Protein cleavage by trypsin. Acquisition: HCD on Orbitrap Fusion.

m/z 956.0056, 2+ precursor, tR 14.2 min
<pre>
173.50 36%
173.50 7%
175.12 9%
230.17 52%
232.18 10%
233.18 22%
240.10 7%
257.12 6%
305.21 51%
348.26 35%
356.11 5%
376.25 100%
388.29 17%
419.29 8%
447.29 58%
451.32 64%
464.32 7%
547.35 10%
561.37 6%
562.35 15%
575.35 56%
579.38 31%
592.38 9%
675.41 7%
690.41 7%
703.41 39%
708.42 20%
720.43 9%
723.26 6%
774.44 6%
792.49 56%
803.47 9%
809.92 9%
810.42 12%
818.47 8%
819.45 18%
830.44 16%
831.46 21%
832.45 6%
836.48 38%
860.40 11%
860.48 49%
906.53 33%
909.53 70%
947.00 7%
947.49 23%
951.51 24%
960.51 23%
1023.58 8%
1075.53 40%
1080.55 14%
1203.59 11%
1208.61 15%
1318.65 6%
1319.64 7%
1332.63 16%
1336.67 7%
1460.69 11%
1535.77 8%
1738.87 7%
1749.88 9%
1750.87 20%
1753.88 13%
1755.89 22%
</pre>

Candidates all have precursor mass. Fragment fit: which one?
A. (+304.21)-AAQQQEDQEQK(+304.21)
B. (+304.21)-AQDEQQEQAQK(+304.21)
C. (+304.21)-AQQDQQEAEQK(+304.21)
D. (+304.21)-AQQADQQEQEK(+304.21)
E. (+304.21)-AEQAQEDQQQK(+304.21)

Which one? A, (+304.21)-AAQQQEDQEQK(+304.21).

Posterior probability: 99%
Interpreted peaks: 257.12 is int QQ, 305.21 is cleaved tag, 348.26 is a1, 376.25 is b1, 419.29 is a2, 447.29 is b2, 451.32 is y1, 547.35 is a3, 561.37 is y2-H2O, 562.35 is y2-NH3, 575.35 is b3, 579.38 is y2, 675.41 is a4, 690.41 is y3-H2O, 703.41 is b4, 708.42 is y3, 803.47 is a5, 818.47 is y4-H2O, 819.45 is y4-NH3, 831.46 is b5, 836.48 is y4, 947.00 is prec-H2O²⁺, 947.49 is prec-NH3²⁺, 951.51 is y5, 960.51 is b6, 1075.53 is b7, 1080.55 is y6, 1203.59 is b8, 1208.61 is y7, 1318.65 is y8-H2O, 1319.64 is y8-NH3, 1332.63 is b9, 1336.67 is y8, 1460.69 is b10, 1535.77 is y10